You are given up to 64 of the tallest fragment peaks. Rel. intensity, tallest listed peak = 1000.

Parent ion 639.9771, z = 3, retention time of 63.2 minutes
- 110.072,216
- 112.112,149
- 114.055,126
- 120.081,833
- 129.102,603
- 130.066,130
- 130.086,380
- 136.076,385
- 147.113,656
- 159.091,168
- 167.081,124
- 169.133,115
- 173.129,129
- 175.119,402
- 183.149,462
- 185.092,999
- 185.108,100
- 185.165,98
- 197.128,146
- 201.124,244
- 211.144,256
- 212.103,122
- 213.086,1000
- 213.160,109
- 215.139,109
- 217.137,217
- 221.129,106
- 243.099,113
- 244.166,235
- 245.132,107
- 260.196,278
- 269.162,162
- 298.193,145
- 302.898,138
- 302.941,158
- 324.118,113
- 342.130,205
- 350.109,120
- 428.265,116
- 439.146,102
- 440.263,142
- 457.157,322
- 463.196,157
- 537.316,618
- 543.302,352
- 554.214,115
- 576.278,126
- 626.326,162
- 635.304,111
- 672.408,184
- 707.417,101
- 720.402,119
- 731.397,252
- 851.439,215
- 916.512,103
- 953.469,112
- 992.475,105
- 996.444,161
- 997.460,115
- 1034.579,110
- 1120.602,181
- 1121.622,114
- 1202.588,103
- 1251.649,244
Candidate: (+26.02)-ADEDPIMGFHQMFLLK
Reliability: 85%
Runners-up: none found
Mass error: -3.6 ppm; Intensity explained: 53%; From protein: Nuclear transport factor 2 (NUTF2, P61970); Residues: 91-106; Order taken from the database: A1-D2, G8-F9, H10-L14
Marked peaks:
- 110.072,216 = immonium H
- 112.112,149 = none
- 114.055,126 = none
- 120.081,833 = immonium F
- 129.102,603 = y1-H2O
- 130.066,130 = none
- 130.086,380 = y1-NH3
- 136.076,385 = none
- 147.113,656 = y1
- 159.091,168 = none
- 167.081,124 = none
- 169.133,115 = none
- 173.129,129 = none
- 175.119,402 = none
- 183.149,462 = PI-CO internal
- 185.092,999 = a2
- 185.108,100 = none
- 185.165,98 = none
- 197.128,146 = none
- 201.124,244 = none
- 211.144,256 = PI internal
- 212.103,122 = none
- 213.086,1000 = b2
- 213.160,109 = none
- 215.139,109 = none
- 217.137,217 = IM-CO internal
- 221.129,106 = none
- 243.099,113 = none
- 244.166,235 = none
- 245.132,107 = IM internal
- 260.196,278 = y2
- 269.162,162 = none
- 298.193,145 = none
- 302.898,138 = none
- 302.941,158 = none
- 324.118,113 = b3-H2O
- 342.130,205 = b3
- 350.109,120 = none
- 428.265,116 = none
- 439.146,102 = b4-H2O
- 440.263,142 = none
- 457.157,322 = b4
- 463.196,157 = none
- 537.316,618 = none
- 543.302,352 = none
- 554.214,115 = b5
- 576.278,126 = none
- 626.326,162 = y10 2+
- 635.304,111 = none
- 672.408,184 = none
- 707.417,101 = none
- 720.402,119 = none
- 731.397,252 = y12 2+
- 851.439,215 = none
- 916.512,103 = y7
- 953.469,112 = none
- 992.475,105 = none
- 996.444,161 = none
- 997.460,115 = none
- 1034.579,110 = none
- 1120.602,181 = y9
- 1121.622,114 = none
- 1202.588,103 = none
- 1251.649,244 = y10

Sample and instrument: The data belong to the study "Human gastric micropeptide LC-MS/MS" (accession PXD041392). Organism of origin: Homo sapiens. The sample: extract: 3-10 kDa ultrafiltration fraction. Proteins were proteolysed with trypsin. Fragmentation was carried out by HCD, with Orbitrap Fusion Lumos as the instrument.